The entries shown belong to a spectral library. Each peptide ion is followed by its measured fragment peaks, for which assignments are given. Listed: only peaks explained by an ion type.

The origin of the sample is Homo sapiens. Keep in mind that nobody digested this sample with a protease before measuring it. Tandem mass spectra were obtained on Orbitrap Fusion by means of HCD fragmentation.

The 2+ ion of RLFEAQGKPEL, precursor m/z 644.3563
101.07/4[Q immonium] 102.05/4[E immonium] 112.09/4[R-NH3 immonium] 120.08/4[F immonium] 243.13/19[y2-H2O]
253.17/9[b2-NH3] 261.14/4[y2] 270.19/3[b2] 340.19/6[y3-H2O] 358.20/61[y3]
514.29/7[b9²⁺] 518.31/7[a4] 529.28/14[b4-NH3] 546.30/16[b4] 578.81/6[b10²⁺]
600.32/4[b5-NH3] 617.34/15[b5] 635.85/7[precursor-NH3²⁺] 717.41/11[a6] 728.37/4[b6-NH3]
742.40/5[y7] 745.40/21[b6] 774.43/9[a7] 785.40/5[b7-NH3] 802.42/31[b7]
913.49/13[b8-NH3] 930.52/100[b8]
Match confidence: very high

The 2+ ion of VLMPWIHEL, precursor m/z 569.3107
84.04/2[E-H2O immonium] 86.10/38[L/I immonium] 102.05/2[E immonium] 104.05/19[M immonium] 110.07/16[H immonium]
132.10/5[y1] 159.09/4[W immonium] 185.16/61[a2] 213.16/73[b2] 217.14/3[int. LM-CO]
223.16/2[int. IH-CO] 239.11/4[int. HE-CO] 243.13/6[y2-H2O] 245.13/1[int. LM] 249.10/3[int. HE-H2O]
251.15/8[int. IH] 256.14/8[y4²⁺] 261.14/1[y2] 267.11/12[int. HE] 284.14/17[int. PW]
344.20/17[b3] 380.19/4[y3-H2O] 397.22/5[int. PWI] 397.71/18[y6²⁺] 398.20/28[y3]
415.18/5[int. MPW] 437.23/4[int. WIH] 463.23/30[y7²⁺] 511.29/7[y4] 519.78/1[y8²⁺]
528.26/3[int. LMPW] 534.28/7[int. PWIH] 566.27/2[int. WIHE] 663.32/8[int. PWIHE] 697.37/8[y5]
740.41/1[b6] 776.41/3[y6-H2O] 794.42/100[y6] 907.45/2[y7-H2O] 925.46/43[y7]
1038.54/3[y8]
Match confidence: very high

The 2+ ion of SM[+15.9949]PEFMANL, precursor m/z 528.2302
84.04/12[E-H2O immonium] 86.10/100[L/I immonium] 87.06/18[N immonium] 102.05/4[E immonium] 104.05/21[M immonium]
120.08/27[F immonium] 132.10/24[y1] 228.13/4[y2-H2O] 229.12/12[y2-NH3] 235.07/28[b2]
246.14/24[y2] 300.16/14[y3-NH3] 317.18/10[y3] 374.17/34[int. PEF] 431.20/4[y4-NH3]
443.16/5[b4-H2O] 448.22/5[y4] 461.17/11[b4] 505.21/7[int. PEFM] 519.22/4[precursor-H2O²⁺]
519.72/11[precursor-NH3²⁺] 544.24/5[b5-CH4SO] 576.25/4[int. PEFMA] 580.24/4[a5] 590.23/8[b5-H2O]
608.24/29[b5] 675.28/5[b6-CH4SO] 690.29/4[int. PEFMAN] 721.27/9[b6-H2O] 739.28/43[b6]
746.32/4[b7-CH4SO] 792.30/7[b7-H2O] 810.31/26[b7] 821.38/16[y7] 907.33/5[b8-NH3]
924.36/21[b8]
Match confidence: very high

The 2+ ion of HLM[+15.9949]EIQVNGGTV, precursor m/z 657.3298
101.07/3[Q immonium] 102.05/2[E immonium] 110.07/13[H immonium] 118.09/3[y1] 159.08/4[int. GT]
172.07/5[int. NG] 201.12/5[y2-H2O] 214.12/2[int. VN] 216.10/4[int. GGT] 219.13/13[y2]
223.16/10[a2] 229.09/2[int. NGG] 251.15/16[b2] 258.14/7[y3-H2O] 276.15/3[y3]
277.09/2[int. M[+15.9949]E] 315.17/11[y4-H2O] 330.14/5[int. NGGT] 333.18/2[y4] 334.19/2[b3-CH4SO]
380.17/3[b3-H2O] 384.69/2[b6²⁺] 390.17/5[int. LM[+15.9949]E] 398.19/4[b3] 429.21/7[y5-H2O]
430.19/2[y5-NH3] 447.22/10[y5] 463.23/3[b4-CH4SO] 499.23/3[a4] 518.23/2[int. M[+15.9949]EIQ]
519.76/7[b9²⁺] 527.23/15[b4] 528.28/2[y6-H2O] 539.26/3[b10-H2O²⁺] 546.29/5[y6]
548.27/5[b10²⁺] 589.79/6[b11-H2O²⁺] 590.28/9[b11-NH3²⁺] 598.79/33[b11²⁺] 612.32/8[a5]
622.30/2[b5-H2O] 640.31/35[b5] 648.32/100[precursor-H2O²⁺] 674.35/8[y7] 704.37/6[b6-CH4SO]
740.38/2[a6] 750.36/2[b6-H2O] 768.37/33[b6] 803.44/3[b7-CH4SO] 839.44/3[a7]
867.44/34[b7] 917.48/2[b8-CH4SO] 981.48/16[b8] 1031.53/2[b10-CH4SO] 1038.50/5[b9]
1078.50/3[b10-NH3] 1095.52/13[b10] 1178.56/2[b11-H2O] 1179.55/2[b11-NH3] 1196.58/2[b11]
Match confidence: very high